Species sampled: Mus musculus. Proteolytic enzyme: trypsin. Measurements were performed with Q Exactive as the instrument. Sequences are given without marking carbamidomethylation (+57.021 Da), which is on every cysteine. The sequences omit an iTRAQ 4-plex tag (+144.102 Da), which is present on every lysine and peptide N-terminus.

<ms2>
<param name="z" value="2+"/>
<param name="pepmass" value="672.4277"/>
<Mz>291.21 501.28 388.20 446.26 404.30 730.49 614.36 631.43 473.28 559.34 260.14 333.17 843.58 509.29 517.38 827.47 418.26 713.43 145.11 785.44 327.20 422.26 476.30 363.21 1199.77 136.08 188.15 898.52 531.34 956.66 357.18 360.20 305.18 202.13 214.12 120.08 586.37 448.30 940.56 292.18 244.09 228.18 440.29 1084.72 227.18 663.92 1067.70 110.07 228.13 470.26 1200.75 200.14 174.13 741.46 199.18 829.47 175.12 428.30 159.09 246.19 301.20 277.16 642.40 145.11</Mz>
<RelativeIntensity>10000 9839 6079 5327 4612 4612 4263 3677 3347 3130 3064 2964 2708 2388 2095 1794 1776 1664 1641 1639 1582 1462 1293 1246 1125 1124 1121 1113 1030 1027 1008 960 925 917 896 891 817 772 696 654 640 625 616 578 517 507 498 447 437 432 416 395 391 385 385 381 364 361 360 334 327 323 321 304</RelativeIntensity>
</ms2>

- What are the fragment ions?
  145.11 -> tag ion | 199.18 -> internal-LI-CO | 200.14 -> internal-NL-CO | 214.12 -> internal-VN | 227.18 -> internal-LI | 228.13 -> internal-NL | 260.14 -> b1 | 291.21 -> y1 | 327.20 -> internal-IVN | 360.20 -> a2 | 388.20 -> b2 | 404.30 -> y2 | 440.29 -> internal-LIVN | 473.28 -> a3 | 501.28 -> b3 | 517.38 -> y3 | 586.37 -> a4 | 614.36 -> b4 | 631.43 -> y4 | 663.92 -> precursor-NH3++ | 713.43 -> b5 | 730.49 -> y5 | 827.47 -> b6 | 843.58 -> y6 | 940.56 -> b7 | 956.66 -> y7 | 1067.70 -> y8-NH3 | 1084.72 -> y8

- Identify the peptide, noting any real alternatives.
  DQLIVNLLK (near certain)

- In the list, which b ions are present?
  b1, b2, b3, b4, b5, b6 and b7.